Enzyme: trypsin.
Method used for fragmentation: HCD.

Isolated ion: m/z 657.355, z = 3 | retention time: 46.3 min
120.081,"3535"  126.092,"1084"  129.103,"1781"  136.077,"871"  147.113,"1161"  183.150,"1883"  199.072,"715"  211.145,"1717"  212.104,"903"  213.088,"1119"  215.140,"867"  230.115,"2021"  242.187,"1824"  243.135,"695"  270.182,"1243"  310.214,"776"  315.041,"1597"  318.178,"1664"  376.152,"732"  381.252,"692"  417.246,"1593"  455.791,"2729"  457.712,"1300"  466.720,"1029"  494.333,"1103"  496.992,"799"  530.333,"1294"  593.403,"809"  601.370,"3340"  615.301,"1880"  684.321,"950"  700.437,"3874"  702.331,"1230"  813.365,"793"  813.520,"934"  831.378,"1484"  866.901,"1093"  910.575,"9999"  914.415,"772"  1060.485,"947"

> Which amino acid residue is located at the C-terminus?
Lysine, symbol K.

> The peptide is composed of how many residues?
The peptide has 18 residues.

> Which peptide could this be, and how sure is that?
(+42.01)-KVSEESETQPLVALVGNK
Assignment confidence: very strong, 99%

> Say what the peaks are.
129.103 is y(1)-18; 147.113 is y(1); 183.150 is PL-28 internal; 211.145 is PL internal; 212.104 is TQ-18 internal; 230.115 is TQ internal; 242.187 is a(2); 270.182 is b(2); 310.214 is PLV internal; 318.178 is y(3); 381.252 is PLVA internal; 417.246 is y(4); 455.791 is y(9)^2; 457.712 is b(8)-18^2; 466.720 is b(8)^2; 494.333 is PLVAL internal; 530.333 is y(5); 593.403 is PLVALV internal; 601.370 is y(6); 615.301 is b(5); 684.321 is b(6)-18; 700.437 is y(7); 702.331 is b(6); 813.365 is b(7)-18; 813.520 is y(8); 831.378 is b(7); 910.575 is y(9); 914.415 is b(8)-18; 1060.485 is b(9)

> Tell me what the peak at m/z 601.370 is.
m/z 601.370 is identified as y(6), representing the last 6 residues (ALVGNK), charge 1+.

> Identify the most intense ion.
For m/z 910.575, the assignment is y(9): the last 9 residues (PLVALVGNK), charge 1+.